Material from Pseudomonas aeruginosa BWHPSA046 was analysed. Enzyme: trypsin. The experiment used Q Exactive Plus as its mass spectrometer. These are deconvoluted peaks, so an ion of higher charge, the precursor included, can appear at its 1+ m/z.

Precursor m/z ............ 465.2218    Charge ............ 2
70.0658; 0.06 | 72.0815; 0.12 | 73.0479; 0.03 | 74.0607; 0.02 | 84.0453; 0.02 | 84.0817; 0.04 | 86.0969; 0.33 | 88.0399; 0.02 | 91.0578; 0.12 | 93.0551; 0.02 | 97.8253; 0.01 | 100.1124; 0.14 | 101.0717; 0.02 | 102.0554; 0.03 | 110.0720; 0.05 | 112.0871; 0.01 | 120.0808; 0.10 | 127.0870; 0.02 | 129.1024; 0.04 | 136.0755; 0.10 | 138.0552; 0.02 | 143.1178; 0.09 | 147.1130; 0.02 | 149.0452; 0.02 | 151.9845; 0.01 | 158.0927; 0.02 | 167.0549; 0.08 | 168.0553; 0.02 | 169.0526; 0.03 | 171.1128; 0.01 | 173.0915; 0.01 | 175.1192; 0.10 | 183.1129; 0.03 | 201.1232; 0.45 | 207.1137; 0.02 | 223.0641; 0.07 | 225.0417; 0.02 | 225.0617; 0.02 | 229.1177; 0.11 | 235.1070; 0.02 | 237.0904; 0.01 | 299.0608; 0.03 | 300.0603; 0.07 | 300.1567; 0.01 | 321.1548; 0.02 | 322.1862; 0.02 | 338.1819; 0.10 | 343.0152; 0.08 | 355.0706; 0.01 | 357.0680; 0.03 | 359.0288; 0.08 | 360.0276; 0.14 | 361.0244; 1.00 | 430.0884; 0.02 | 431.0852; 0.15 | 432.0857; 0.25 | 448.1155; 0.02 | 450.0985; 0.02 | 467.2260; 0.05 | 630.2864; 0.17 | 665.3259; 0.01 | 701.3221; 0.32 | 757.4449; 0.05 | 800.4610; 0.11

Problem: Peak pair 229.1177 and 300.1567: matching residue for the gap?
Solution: The residue mass of alanine (A) is 71.0371, which matches the gap of 71.0390.

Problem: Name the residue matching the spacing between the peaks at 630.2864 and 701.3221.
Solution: The residue matching the gap of 71.0357 is alanine (A), residue mass 71.0371.

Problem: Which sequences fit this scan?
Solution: DLAYEYR (99%)

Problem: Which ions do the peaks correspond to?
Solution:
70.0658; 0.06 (?) | 72.0815; 0.12 (?) | 73.0479; 0.03 (?) | 74.0607; 0.02 (?) | 84.0453; 0.02 (immonium E-H2O) | 84.0817; 0.04 (?) | 86.0969; 0.33 (immonium L/I) | 88.0399; 0.02 (a1) | 91.0578; 0.12 (?) | 93.0551; 0.02 (?) | 97.8253; 0.01 (?) | 100.1124; 0.14 (?) | 101.0717; 0.02 (?) | 102.0554; 0.03 (immonium E) | 110.0720; 0.05 (?) | 112.0871; 0.01 (immonium R-NH3) | 120.0808; 0.10 (?) | 127.0870; 0.02 (?) | 129.1024; 0.04 (?) | 136.0755; 0.10 (immonium Y) | 138.0552; 0.02 (?) | 143.1178; 0.09 (?) | 147.1130; 0.02 (?) | 149.0452; 0.02 (?) | 151.9845; 0.01 (?) | 158.0927; 0.02 (y1-NH3) | 167.0549; 0.08 (?) | 168.0553; 0.02 (?) | 169.0526; 0.03 (?) | 171.1128; 0.01 (?) | 173.0915; 0.01 (?) | 175.1192; 0.10 (y1) | 183.1129; 0.03 (?) | 201.1232; 0.45 (a2) | 207.1137; 0.02 (?) | 223.0641; 0.07 (?) | 225.0417; 0.02 (?) | 225.0617; 0.02 (?) | 229.1177; 0.11 (b2) | 235.1070; 0.02 (?) | 237.0904; 0.01 (?) | 299.0608; 0.03 (?) | 300.0603; 0.07 (?) | 300.1567; 0.01 (b3) | 321.1548; 0.02 (y2-NH3) | 322.1862; 0.02 (?) | 338.1819; 0.10 (y2) | 343.0152; 0.08 (?) | 355.0706; 0.01 (?) | 357.0680; 0.03 (?) | 359.0288; 0.08 (?) | 360.0276; 0.14 (?) | 361.0244; 1.00 (?) | 430.0884; 0.02 (?) | 431.0852; 0.15 (?) | 432.0857; 0.25 (?) | 448.1155; 0.02 (?) | 450.0985; 0.02 (?) | 467.2260; 0.05 (y3) | 630.2864; 0.17 (y4) | 665.3259; 0.01 (?) | 701.3221; 0.32 (y5) | 757.4449; 0.05 (?) | 800.4610; 0.11 (?)

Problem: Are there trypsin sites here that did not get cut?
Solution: No site was missed.

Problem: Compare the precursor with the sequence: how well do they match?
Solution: The calculated value is m/z 465.2218, and the resulting error is 0.0 ppm.

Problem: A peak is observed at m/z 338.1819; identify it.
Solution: Ion: y2. m/z: 338.1819. Corresponds to the last 2 residues (YR), charge 1+.